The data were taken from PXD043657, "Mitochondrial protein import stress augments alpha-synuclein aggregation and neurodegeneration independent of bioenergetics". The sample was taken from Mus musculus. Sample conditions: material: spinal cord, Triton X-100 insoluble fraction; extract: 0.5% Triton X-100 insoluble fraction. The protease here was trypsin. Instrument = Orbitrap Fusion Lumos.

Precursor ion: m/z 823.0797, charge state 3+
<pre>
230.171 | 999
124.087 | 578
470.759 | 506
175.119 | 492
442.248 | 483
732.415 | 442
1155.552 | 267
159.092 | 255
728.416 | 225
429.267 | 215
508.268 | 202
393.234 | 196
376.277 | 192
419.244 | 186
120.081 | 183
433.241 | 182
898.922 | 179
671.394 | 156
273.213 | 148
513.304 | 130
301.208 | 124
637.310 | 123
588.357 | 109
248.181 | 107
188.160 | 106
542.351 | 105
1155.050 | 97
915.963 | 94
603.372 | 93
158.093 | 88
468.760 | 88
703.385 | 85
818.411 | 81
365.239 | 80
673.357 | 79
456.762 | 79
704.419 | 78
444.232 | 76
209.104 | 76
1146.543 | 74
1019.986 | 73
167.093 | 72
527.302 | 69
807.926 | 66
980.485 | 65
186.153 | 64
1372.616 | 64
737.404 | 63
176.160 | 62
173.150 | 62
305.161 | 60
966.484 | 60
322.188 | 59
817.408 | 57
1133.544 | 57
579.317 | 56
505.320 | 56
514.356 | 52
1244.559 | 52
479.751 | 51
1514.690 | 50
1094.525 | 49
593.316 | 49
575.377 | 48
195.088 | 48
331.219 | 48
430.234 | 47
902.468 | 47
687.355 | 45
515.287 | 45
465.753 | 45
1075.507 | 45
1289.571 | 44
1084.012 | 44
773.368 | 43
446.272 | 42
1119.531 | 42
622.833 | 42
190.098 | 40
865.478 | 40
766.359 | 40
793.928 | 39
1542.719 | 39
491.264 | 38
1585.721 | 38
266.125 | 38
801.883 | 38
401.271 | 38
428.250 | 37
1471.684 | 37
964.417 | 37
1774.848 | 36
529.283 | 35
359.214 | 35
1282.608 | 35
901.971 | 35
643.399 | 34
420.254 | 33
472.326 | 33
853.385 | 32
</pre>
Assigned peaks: no assignments
Call: no peptide assigned
Measured neutral mass: 2466.217 Da